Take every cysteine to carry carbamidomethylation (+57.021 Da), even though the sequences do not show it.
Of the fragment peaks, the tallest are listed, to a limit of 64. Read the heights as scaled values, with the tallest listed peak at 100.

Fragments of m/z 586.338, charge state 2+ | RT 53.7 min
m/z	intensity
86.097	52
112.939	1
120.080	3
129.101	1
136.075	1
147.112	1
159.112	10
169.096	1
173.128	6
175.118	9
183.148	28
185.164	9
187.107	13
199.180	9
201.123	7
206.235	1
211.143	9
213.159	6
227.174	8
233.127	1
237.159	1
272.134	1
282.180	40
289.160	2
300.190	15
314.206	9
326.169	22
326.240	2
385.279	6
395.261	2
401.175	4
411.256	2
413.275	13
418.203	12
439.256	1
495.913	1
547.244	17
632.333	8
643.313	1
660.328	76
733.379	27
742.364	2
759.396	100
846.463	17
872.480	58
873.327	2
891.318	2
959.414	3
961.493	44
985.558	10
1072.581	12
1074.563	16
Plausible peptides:
#1 VSLLVIENER: probable
Elemental formula: C51H90N14O17
Calculated mass: 1170.6608 Da
Precursor neutral mass: 1170.661 Da
Residues the ladder does not order: V1-S2, N8-E9
Annotation: 175.12 y_1+; 418.20 y_3+; 547.24 y_4+; 660.33 y_5+; 759.40 y_6+; 872.48 y_7+; 985.56 y_8+; 187.11 b_2+; 300.19 b_3+; 413.28 b_4+; 401.18 y_3-NH3+; 742.36 y_6-NH3+; 169.10 b_2-H2O+; 282.18 b_3-H2O+; 395.26 b_4-H2O+; 159.11 a_2+; 385.28 a_4+; 173.13 internal SL-CO; 185.16 internal LV-CO; 199.18 internal LL-CO; 201.12 internal SL; 213.16 internal LV; 227.17 internal LL; 314.21 internal SLL; 326.24 internal LLV; 86.10 immonium L/I

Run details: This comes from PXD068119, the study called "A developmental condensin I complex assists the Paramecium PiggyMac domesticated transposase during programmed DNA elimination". The origin of the sample is Paramecium tetraurelia. enzyme=trypsin. Instrument of acquisition: timsTOF Pro 2.